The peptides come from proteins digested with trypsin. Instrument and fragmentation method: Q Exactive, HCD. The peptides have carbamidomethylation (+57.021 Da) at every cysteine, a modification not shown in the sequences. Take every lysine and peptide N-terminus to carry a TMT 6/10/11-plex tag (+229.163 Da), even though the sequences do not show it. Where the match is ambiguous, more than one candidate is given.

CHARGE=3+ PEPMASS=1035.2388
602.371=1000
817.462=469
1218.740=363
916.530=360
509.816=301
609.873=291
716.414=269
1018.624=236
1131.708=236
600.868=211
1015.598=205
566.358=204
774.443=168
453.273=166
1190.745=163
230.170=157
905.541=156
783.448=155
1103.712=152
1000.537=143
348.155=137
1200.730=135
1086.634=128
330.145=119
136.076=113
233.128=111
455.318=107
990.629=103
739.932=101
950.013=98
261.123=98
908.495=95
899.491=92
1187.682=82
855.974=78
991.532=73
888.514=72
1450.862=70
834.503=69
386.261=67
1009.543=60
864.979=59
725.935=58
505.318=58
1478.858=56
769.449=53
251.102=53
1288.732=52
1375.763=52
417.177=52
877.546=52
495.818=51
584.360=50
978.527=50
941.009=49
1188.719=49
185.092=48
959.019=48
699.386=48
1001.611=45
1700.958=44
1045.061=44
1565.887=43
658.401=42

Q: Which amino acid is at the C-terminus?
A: Glutamate, E.

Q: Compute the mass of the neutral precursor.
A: Result 3102.695 Da; calc: (m/z − 1.00728) × 3.

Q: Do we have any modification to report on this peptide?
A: No modifications to list.

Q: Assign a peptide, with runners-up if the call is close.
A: RYTIAALLSPYSYSTTAVVTNPKE
Est. probability: 99%

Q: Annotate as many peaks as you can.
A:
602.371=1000 y3
817.462=469 y5
1218.740=363 b9
916.530=360 y6
509.816=301 b7++
609.873=291 b9++
716.414=269 y4
1018.624=236 b7
1131.708=236 b8
600.868=211 b9-H2O++
1015.598=205 y7
566.358=204 b8++
774.443=168 b12-H2O++
453.273=166 b6++
1190.745=163 a9
230.170=157 cleaved tag
905.541=156 b6
783.448=155 b12++
1103.712=152 a8
1000.537=143 b16-H2O++
348.155=137 internal SPY
1200.730=135 b9-H2O
1086.634=128 y8
330.145=119 internal SPY-H2O
136.076=113 Imm-Y
233.128=111 internal PY-CO
455.318=107 internal PK
990.629=103 a7
739.932=101 b11++
950.013=98 b15-H2O++
261.123=98 internal PY
908.495=95 b14++
899.491=92 none
1187.682=82 y9
855.974=78 b13-H2O++
991.532=73 none
888.514=72 b6-NH3
1450.862=70 a11
834.503=69 b5
386.261=67 none
1009.543=60 b16++
864.979=59 b13++
725.935=58 none
505.318=58 y2
1478.858=56 b11
769.449=53 none
251.102=53 internal YS
1288.732=52 y10
1375.763=52 y11
417.177=52 none
877.546=52 a6
495.818=51 none
584.360=50 y3-H2O
978.527=50 none
941.009=49 none
1188.719=49 none
185.092=48 internal SP
959.019=48 b15++
699.386=48 y4-NH3
1001.611=45 none
1700.958=44 none
1045.061=44 b17++
1565.887=43 b12
658.401=42 b10++

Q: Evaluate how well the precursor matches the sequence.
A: Theoretical m/z 1035.2408; mass error -2.0 ppm.

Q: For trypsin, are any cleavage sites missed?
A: 2; cleavage was missed after R1 and K23.

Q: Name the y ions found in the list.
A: y2, y3, y4, y5, y6, y7, y8, y9, y10 and y11.

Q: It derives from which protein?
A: Transthyretin (TTR, P02766), residues 124 to 147.